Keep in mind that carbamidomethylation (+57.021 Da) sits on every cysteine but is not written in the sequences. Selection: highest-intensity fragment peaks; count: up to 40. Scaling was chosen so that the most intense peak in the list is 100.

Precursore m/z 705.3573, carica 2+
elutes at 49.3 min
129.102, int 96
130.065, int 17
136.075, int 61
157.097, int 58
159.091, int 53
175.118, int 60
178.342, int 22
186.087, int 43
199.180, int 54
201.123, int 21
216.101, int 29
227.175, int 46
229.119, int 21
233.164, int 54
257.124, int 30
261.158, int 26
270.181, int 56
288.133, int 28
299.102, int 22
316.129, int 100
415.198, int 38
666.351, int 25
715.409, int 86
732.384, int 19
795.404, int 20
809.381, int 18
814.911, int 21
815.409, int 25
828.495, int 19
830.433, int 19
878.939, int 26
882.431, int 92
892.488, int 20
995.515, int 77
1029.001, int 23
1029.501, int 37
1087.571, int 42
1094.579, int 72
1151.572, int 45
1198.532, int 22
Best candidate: WEVISEYIGTGR
ID confidence: secure, 99%
Chemical formula: C64H96N16O20
Calculated mass: 1408.6987 Da
Mass error: +1.0 ppm
Intensity explained: 38%
Backbone bonds with an ion: 6 of 11
Neutral mass: 1408.700 Da
Residues the ladder does not order: W1-E2, Y7-G11
Peak labels: 136.075 is imm Y; 159.091 is imm W; 175.118 is y1; 288.133 is a2; 316.129 is b2; 415.198 is b3; 666.351 is y6; 795.404 is y7; 882.431 is y8; 995.515 is y9; 1094.579 is y10

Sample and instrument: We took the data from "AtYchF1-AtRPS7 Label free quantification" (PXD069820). The specimen is from Arabidopsis thaliana. Proteins were cut into peptides with trypsin. Tandem mass spectra were obtained on Orbitrap Fusion Lumos by means of HCD fragmentation.